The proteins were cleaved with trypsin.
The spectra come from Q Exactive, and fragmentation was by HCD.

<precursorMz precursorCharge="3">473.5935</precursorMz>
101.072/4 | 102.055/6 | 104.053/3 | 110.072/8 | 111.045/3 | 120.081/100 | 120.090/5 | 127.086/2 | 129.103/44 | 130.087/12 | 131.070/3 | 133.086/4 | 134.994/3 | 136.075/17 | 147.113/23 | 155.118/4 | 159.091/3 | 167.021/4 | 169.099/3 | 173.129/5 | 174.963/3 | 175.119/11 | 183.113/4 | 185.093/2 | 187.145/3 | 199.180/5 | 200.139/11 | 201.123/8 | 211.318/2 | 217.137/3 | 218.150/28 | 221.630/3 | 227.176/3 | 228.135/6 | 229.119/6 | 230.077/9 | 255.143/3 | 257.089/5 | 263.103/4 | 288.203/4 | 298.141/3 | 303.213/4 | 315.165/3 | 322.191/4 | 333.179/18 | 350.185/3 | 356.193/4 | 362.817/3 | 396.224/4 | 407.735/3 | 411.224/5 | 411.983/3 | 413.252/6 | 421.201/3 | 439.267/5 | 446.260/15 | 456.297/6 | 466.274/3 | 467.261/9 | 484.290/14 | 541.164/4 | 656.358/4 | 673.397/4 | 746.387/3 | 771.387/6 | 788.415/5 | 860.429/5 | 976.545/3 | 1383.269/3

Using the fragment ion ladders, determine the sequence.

Neutral precursor mass: 1417.759 Da, from m/z 473.5935 at charge 3+.

y-ion ladder, read starting at the C-terminus, from H2O plus a proton (19.018):
y1 147.113: +128.095 = K
y2 218.150: +71.037 = A
y3 333.179: +115.029 = D
y4 446.260: +113.081 = L/I
y6 673.397: +227.137 = possibly A + R, or L/I + N, or Q + V
y7 788.415: +115.018 = D
Gap between the last y ion and the whole peptide (MH+): 630.35 = a stretch that the mass alone does not identify

For the b series, read from the N-terminus and start from a proton (1.007):
b ion 413.252: +412.245 = a stretch that the mass alone does not identify
b ion 484.290: +71.038 = A
b ion 746.387: +262.097 = possibly D + F, or M + M
b ion 860.429: +114.042 = N

The complement of y 788.415 lies 147.07 from b 484.290: F
The complement of y 446.260 lies 113.08 from b 860.429: L/I

Putting the steps together: <gap 412.245>AFDNLLDAK. This is not a full sequence. Any L could be I.

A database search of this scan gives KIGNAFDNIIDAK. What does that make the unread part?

KIGN weighs 412.243, for the gap of 412.245.
Its calculated mass is 1417.757 Da, and the precursor gives 1417.759.

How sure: 0.99
Explained peaks: 120.081 immonium F, 129.103 y1-H2O, 130.087 y1-NH3, 147.113 y1, 199.180 int. II-CO, 200.139 y2-H2O, 201.123 y2-NH3, 218.150 y2, 227.176 int. II, 228.135 int. NI, 229.119 int. ID, 230.077 int. DN, 263.103 int. FD, 315.165 y3-H2O, 333.179 y3, 356.193 int. IGNA, 396.224 b4-NH3, 413.252 b4, 446.260 y4, 456.297 a5, 466.274 b5-H2O, 467.261 b5-NH3, 484.290 b5, 656.358 y6-NH3, 673.397 y6, 746.387 b7, 771.387 y7-NH3, 788.415 y7, 860.429 b8